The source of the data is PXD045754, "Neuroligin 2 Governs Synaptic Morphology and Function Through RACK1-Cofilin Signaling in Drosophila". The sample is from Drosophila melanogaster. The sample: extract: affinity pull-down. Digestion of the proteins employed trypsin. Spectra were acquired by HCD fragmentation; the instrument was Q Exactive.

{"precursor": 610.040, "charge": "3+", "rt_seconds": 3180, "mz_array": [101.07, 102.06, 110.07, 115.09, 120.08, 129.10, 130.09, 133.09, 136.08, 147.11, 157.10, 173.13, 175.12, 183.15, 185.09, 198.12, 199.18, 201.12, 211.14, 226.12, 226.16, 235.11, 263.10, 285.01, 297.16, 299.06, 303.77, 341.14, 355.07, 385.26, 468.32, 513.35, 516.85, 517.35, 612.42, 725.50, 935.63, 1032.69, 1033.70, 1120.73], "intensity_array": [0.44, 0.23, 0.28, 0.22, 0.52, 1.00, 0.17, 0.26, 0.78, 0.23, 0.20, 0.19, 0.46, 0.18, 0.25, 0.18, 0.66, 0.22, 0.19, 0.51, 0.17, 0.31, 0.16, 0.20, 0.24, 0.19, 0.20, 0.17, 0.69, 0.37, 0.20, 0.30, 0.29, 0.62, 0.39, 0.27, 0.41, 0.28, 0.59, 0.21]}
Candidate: IIDPQAASPPLIVKPLR
Certainty: fairly high
Modifications: none | Molecular formula: C85H146N22O22 | Taxon: Drosophila melanogaster | Observed mass: 1827.098 Da | Order not fixed by the main ion series: I1-S8, P10-L11, P15-L16
Ion assignments: 199.18: a2 | 175.12: y1 | 101.07: immonium Q | 935.63: y8 | 612.42: y5 | 385.26: y3 | 513.35: y4 | 516.85: y9++ | 1032.69: y9 | 725.50: y6 | 297.16: int PQA | 468.32: y8++ | 341.14: int DPQ